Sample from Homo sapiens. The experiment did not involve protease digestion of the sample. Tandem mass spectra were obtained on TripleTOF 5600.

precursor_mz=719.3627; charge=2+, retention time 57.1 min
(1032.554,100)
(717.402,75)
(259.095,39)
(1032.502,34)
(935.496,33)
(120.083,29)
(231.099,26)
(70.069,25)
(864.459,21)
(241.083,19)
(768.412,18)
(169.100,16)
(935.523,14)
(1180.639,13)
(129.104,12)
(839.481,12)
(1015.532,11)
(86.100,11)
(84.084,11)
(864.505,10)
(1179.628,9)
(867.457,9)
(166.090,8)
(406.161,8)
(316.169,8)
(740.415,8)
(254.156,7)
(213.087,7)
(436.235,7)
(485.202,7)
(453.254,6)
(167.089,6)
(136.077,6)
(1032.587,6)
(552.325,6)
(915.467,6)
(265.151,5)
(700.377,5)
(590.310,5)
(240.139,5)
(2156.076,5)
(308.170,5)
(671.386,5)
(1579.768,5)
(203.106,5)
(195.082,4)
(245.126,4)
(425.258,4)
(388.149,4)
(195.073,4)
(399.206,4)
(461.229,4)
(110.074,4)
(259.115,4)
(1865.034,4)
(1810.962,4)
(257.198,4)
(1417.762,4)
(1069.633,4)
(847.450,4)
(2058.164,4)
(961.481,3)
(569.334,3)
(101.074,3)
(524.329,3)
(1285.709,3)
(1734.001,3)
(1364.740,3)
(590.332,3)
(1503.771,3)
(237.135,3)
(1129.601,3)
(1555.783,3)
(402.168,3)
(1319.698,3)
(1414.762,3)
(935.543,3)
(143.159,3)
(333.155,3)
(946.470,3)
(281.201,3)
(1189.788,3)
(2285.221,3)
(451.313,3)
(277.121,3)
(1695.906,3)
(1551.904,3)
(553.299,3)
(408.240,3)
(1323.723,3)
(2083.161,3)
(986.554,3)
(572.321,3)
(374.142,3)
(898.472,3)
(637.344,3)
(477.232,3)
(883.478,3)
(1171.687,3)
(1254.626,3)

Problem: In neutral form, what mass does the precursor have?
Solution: A neutral mass of 1436.711 Da follows from (m/z − 1.00728) × 2.

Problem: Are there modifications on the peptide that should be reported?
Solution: Nope.

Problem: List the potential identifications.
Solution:
1. EEFPAFPRAQVF - secure, 99%

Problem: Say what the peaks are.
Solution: 120.083: F immonium, 231.099: a2+, 241.083: b2-H2O+, 245.126: internal FP, 259.095: b2+, 265.151: y2+, 388.149: b3-H2O+, 406.161: b3+, 453.254: internal PRAQ, 485.202: b4-H2O+, 552.325: internal PRAQV, 590.310: y10++, 700.377: y6-NH3+, 717.402: y6+, 847.450: y7-NH3+, 864.459: y7+, 935.523: y8+, 1015.532: y9-NH3+, 1032.554: y9+, 1179.628: y10+, 1180.639: y10+ isotope, 1254.626: b11-H2O+

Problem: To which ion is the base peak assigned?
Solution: Ion: y9+. m/z: 1032.554. Corresponds to the last 9 residues (PAFPRAQVF), charge 1+.

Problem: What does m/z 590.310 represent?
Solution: mz=590.310; ion=y10++; description=the last 10 residues (FPAFPRAQVF), charge 2+